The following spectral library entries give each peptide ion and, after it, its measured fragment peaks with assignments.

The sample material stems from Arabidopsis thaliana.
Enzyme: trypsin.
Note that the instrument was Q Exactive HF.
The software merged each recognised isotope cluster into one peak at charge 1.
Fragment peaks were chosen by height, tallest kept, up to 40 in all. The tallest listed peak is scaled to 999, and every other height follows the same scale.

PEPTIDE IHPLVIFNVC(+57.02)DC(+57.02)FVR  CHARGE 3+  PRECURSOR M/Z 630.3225
133.0431 | 73 <imm C(cam)>; 136.0759 | 71; 166.0612 | 111; 175.1192 | 209 <y_1>; 183.1492 | 92 <internal PL-CO>; 185.1646 | 92 <internal LV-CO>; 186.1246 | 57; 211.1440 | 120 <internal PL>; 213.1602 | 59 <internal LV>; 234.1229 | 88 <internal FN-CO>
244.1655 | 92; 251.1503 | 296 <b_2>; 262.1186 | 151 <internal FN>; 271.1292 | 103; 274.1881 | 65 <y_2>; 310.2119 | 193 <internal PLV>; 343.1361 | 78; 421.2547 | 73 <y_3>; 423.2955 | 96 <internal PLVI>; 461.2864 | 63 <b_4>
472.2917 | 75; 560.3553 | 331 <b_5>; 581.2869 | 300 <y_4>; 594.3098 | 86; 673.4413 | 484 <b_6>; 684.4036 | 59 <internal PLVIFN>; 696.3138 | 488 <y_5>; 707.3926 | 63; 778.4252 | 73; 803.3813 | 98
820.5086 | 120 <b_7>; 821.4957 | 55; 825.4891 | 57; 837.9476 | 97; 856.3446 | 999 <y_6>; 889.4913 | 148; 934.5483 | 289 <b_8>; 955.4133 | 246 <y_7>; 1069.4540 | 159 <y_8>; 1216.5183 | 55 <y_9>
Match confidence: 0.99

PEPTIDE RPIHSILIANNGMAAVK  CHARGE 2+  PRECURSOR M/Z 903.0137
147.1128 | 14 <y_1>; 246.1812 | 20 <y_2>; 317.2181 | 20 <y_3>; 388.2553 | 21 <y_4>; 817.5027 | 18 <b_7>; 875.4400 | 13 <y_9>; 894.0117 | 20 <p-H2O 2+>; 930.5854 | 29 <b_8>; 1001.6262 | 17 <b_9>; 1115.6683 | 18 <b_10>
1229.7081 | 24 <b_11>; 1269.7069 | 16 <b_12-NH3>; 1286.7316 | 125 <b_12>; 1389.7811 | 27 <a_13>; 1400.7448 | 15 <b_13-NH3>; 1417.7734 | 64 <b_13>; 1460.8141 | 11 <a_14>; 1471.7849 | 27 <b_14-NH3>; 1488.8101 | 137 <b_14>; 1542.8229 | 18 <b_15-NH3>
1559.8468 | 122 <b_15>; 1658.9147 | 49 <b_16>; 1788.0018 | 90; 1805.0214 | 999 <p>
Match confidence: 0.99

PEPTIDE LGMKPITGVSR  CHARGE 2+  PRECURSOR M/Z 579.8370
84.0812 | 62 <imm K-NH3>; 86.0969 | 145 <imm L/I>; 104.0531 | 107 <imm M>; 110.0716 | 57; 120.0810 | 30; 129.1023 | 587; 136.0755 | 34; 147.1127 | 60; 169.0608 | 34; 169.1336 | 35
171.1122 | 35 <b_2>; 175.1189 | 48 <y_1>; 186.0872 | 164; 199.1800 | 58; 217.1371 | 36; 248.1609 | 29; 260.1423 | 99; 299.1723 | 39; 364.2334 | 43; 519.2875 | 37 <y_5>
570.2807 | 29; 602.3228 | 30; 603.3297 | 41; 663.3206 | 32; 673.3668 | 40; 674.3661 | 80; 695.3504 | 35; 729.4250 | 812 <y_7>; 794.4178 | 39; 802.4235 | 38
857.5191 | 139 <y_8>; 858.4357 | 30; 859.4438 | 113; 911.4429 | 32; 913.4473 | 41; 931.4773 | 200; 931.4862 | 31; 1045.5848 | 94 <y_10>; 1087.5243 | 30; 1158.6689 | 999 <p>
Match confidence: 0.99

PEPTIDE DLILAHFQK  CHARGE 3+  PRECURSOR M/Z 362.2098
84.0812 | 135 <imm K-NH3>; 86.0969 | 895 <imm L/I>; 110.0715 | 49 <imm H>; 120.0809 | 387 <imm F>; 129.1022 | 151 <y_1-H2O>; 130.0859 | 66 <y_1-NH3>; 141.1020 | 55; 147.1127 | 123 <y_1>; 157.1336 | 51 <internal LA-CO>; 172.1326 | 68
175.1192 | 65; 183.1131 | 72; 185.1283 | 50 <internal LA>; 199.1803 | 285 <internal LI-CO>; 201.1232 | 999 <a_2>; 209.0497 | 52; 209.1035 | 51 <internal AH>; 227.1751 | 114 <internal LI>; 229.1179 | 121 <b_2>; 233.1648 | 177
251.0459 | 62; 261.1600 | 58; 262.1502 | 44; 278.1524 | 68; 303.0351 | 98; 322.1870 | 45 <internal LAH>; 349.1900 | 63; 353.6710 | 51; 354.1653 | 81; 356.1707 | 78 <internal AHF>
422.2398 | 112 <y_3>; 462.2742 | 176; 559.2975 | 272 <y_4>; 575.3608 | 57; 630.3332 | 464 <y_5>; 743.4188 | 462 <y_6>; 778.3030 | 63; 856.5040 | 170 <y_7>; 1049.5732 | 51; 1084.4363 | 113
Match confidence: 0.99

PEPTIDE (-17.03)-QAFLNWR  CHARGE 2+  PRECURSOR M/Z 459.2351
70.0657 | 21; 72.0813 | 38; 74.0606 | 21; 84.0447 | 20 <a_1>; 84.0812 | 12; 86.0969 | 684 <imm L/I>; 89.0602 | 52; 120.0809 | 935 <imm F>; 133.0859 | 40; 136.0758 | 40
155.0817 | 85 <a_2>; 175.1188 | 167 <y_1>; 183.0765 | 88 <b_2>; 191.1182 | 12; 228.1333 | 35 <internal LN>; 233.1647 | 172 <internal FL-CO>; 261.1597 | 66 <internal FL>; 273.1333 | 13 <internal NW-CO>; 286.1527 | 26 <y_4-NH3 2+>; 294.6656 | 27 <y_4 2+>
301.1304 | 12 <internal NW>; 302.1494 | 65 <a_3>; 330.1444 | 108 <b_3>; 344.1730 | 39 <y_2-NH3>; 359.6867 | 40 <y_5-NH3 2+>; 361.1465 | 12; 361.1976 | 392 <y_2>; 368.2039 | 40 <y_5 2+>; 375.2024 | 22 <internal FLN>; 414.2239 | 12
415.2342 | 35; 441.1871 | 12; 472.2857 | 11; 473.2867 | 29; 475.2408 | 999 <y_3>; 486.2103 | 38; 571.2940 | 54 <y_4-NH3>; 588.3254 | 399 <y_4>; 735.3917 | 69 <y_5>; 900.4383 | 105
Match confidence: 0.98